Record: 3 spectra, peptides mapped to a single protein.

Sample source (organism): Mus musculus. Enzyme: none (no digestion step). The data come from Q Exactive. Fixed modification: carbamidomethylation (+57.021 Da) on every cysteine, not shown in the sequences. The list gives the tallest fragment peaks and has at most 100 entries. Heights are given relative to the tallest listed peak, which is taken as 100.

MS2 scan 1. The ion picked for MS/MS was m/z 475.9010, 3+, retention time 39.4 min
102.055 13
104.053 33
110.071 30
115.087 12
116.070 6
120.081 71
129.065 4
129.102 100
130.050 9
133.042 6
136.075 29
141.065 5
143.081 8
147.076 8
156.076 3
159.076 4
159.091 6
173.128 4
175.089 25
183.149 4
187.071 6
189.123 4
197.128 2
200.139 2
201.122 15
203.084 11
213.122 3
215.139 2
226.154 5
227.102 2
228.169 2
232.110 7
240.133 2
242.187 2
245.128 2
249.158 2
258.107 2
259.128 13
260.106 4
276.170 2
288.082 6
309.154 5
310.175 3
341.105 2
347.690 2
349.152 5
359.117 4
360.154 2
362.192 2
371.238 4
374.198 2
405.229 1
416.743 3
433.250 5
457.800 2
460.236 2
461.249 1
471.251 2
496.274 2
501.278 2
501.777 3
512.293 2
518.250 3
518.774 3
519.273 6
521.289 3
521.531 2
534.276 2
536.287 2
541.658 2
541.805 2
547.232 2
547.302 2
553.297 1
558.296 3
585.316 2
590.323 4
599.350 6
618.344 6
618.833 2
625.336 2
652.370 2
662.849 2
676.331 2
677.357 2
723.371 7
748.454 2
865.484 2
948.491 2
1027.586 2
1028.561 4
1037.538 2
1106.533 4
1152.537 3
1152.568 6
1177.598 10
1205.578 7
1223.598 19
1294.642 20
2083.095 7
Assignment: MAADGDFKIKCVA
Chance of being right: 99%
Ions assigned: 189.123 y2, 349.152 y3, 590.323 y5, 865.484 y7, 433.250 y7^2+, 1037.538 y9, 519.273 y9^2+, 1152.568 y10, 1223.598 y11, 1294.642 y12, 203.084 b2, 1205.578 y11-H2O, 175.089 a2, 258.107 internal AAD, 288.082 internal DGD, 359.117 internal ADGD, 104.053 imm. M, 120.081 imm. F, 133.042 imm. C(cam)

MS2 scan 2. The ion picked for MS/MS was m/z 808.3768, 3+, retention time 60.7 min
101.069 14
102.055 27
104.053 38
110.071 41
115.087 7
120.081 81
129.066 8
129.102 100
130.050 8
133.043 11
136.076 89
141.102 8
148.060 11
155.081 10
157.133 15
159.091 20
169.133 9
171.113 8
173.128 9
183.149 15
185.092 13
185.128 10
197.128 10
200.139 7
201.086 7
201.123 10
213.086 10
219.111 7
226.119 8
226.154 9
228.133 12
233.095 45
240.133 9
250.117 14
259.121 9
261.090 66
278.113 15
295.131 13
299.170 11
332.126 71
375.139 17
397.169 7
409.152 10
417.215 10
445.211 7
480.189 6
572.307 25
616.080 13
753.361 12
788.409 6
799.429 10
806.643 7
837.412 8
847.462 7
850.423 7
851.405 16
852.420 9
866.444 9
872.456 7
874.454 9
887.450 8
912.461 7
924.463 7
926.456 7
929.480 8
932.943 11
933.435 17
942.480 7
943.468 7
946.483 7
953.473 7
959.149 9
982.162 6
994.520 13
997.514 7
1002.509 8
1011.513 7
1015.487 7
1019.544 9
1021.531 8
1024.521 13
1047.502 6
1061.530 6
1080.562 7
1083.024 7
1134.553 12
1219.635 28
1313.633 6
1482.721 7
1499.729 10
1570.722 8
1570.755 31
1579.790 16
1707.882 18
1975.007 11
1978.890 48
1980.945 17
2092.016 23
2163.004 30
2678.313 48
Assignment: MEAINYMAADGDFKIKCVAFE
Chance of being right: 99%
Ions assigned: 148.060 y1, 295.131 y2, 753.361 y6, 866.444 y7, 994.520 y8, 1313.633 y11, 1499.729 y13, 1570.755 y14, 851.405 y15^2+, 932.943 y16^2+, 1978.890 y17, 2092.016 y18, 2163.004 y19, 261.090 b2, 332.126 b3, 445.211 b4, 130.050 y1-H2O, 1482.721 y13-NH3, 233.095 a2, 417.215 a4, 157.133 internal AI-CO, 171.113 internal VA, 185.128 internal AI, 200.139 internal IN-CO, 201.086 internal EA, 219.111 internal AF, 228.133 internal IN, 250.117 internal NY-CO, 278.113 internal NY, 299.170 internal AIN, 409.152 internal NYM, 480.189 internal NYMA, 102.055 imm. E, 104.053 imm. M, 120.081 imm. F, 133.043 imm. C(cam), 136.076 imm. Y

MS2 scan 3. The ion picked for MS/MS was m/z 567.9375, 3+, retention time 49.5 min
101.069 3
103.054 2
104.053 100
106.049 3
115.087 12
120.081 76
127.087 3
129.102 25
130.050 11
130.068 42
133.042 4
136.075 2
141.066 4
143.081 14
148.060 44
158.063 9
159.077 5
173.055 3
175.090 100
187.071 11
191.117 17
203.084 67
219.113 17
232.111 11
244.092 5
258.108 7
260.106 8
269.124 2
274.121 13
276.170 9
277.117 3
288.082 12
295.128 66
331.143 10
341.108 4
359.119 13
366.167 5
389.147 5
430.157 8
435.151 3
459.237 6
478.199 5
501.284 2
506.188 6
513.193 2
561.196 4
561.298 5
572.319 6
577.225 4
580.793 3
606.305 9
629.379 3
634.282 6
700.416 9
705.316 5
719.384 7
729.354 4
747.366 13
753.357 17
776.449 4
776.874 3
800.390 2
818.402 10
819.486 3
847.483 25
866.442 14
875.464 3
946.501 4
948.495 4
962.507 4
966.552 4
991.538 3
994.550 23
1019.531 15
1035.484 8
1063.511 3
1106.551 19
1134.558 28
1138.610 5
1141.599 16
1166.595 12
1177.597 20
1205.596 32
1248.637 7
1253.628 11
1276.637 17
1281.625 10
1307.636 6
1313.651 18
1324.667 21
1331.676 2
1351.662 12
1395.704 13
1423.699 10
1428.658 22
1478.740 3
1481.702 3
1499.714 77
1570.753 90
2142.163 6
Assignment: MAADGDFKIKCVAFE
Chance of being right: 99%
Ions assigned: 148.060 y1, 295.128 y2, 366.167 y3, 753.357 y6, 866.442 y7, 1141.599 y9, 1313.651 y11, 1499.714 y13, 1570.753 y14, 203.084 b2, 274.121 b3, 389.147 b4, 561.196 b6, 130.050 y1-H2O, 277.117 y2-H2O, 1481.702 y13-H2O, 776.874 y14-H2O^2+, 175.090 a2, 115.087 internal AA-CO, 143.081 internal AA, 159.077 internal AD-CO, 173.055 internal DG, 187.071 internal AD, 191.117 internal AF-CO, 219.113 internal AF, 232.111 internal CV-CO, 244.092 internal ADG, 258.108 internal AAD, 260.106 internal CV, 276.170 internal FK, 288.082 internal DGD, 331.143 internal CVA, 359.119 internal ADGD, 435.151 internal DGDF, 459.237 internal KCVA, 501.284 internal IKCV, 104.053 imm. M, 120.081 imm. F, 133.042 imm. C(cam)

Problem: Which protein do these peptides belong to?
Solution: Galectin-1 (Lgals1, P16045).

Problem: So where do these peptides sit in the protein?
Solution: MEAINYMAADGDFKIKCVAFE (115-135), MAADGDFKIKCVA (121-133), MAADGDFKIKCVAFE (121-135).

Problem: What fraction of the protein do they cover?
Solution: 16% (21 of 135 residues).